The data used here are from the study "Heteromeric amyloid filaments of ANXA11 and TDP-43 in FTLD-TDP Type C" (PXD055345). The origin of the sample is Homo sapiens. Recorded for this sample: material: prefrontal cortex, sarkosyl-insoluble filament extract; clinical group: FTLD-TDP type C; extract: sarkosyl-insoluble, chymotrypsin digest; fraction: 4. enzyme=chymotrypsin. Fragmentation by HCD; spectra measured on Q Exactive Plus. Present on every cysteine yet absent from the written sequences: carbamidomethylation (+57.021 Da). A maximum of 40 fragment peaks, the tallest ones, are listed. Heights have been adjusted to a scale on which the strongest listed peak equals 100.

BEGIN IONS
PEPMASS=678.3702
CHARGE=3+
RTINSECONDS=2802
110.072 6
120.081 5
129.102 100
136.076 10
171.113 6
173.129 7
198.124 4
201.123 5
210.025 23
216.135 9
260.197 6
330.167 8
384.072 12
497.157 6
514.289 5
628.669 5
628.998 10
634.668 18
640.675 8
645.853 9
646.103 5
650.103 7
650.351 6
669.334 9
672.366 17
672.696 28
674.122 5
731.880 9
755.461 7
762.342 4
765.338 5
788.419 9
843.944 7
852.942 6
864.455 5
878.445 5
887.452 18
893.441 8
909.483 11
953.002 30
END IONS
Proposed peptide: KSLEIAIEQKKEECSKL, 99%
Chemical formula: C87H153N23O30S; Mass error: +0.7 ppm; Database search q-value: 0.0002; Protein: ERC protein 2 (ERC2, O15083); Protein's organism: Homo sapiens; Observed mass: 2032.089 Da
Fragment annotation: 260.197 -> y2 | 765.338 -> y6 | 893.441 -> y7 | 731.880 -> y12²⁺ | 788.419 -> y13²⁺ | 852.942 -> y14²⁺ | 909.483 -> y15²⁺ | 953.002 -> y16²⁺ | 216.135 -> b2 | 755.461 -> b7 | 843.944 -> b14²⁺ | 887.452 -> b15²⁺ | 198.124 -> b2-H2O | 878.445 -> b15-H2O²⁺ | 672.366 -> parent-H2O³⁺ | 672.696 -> parent-NH3³⁺ | 330.167 -> int(SLE)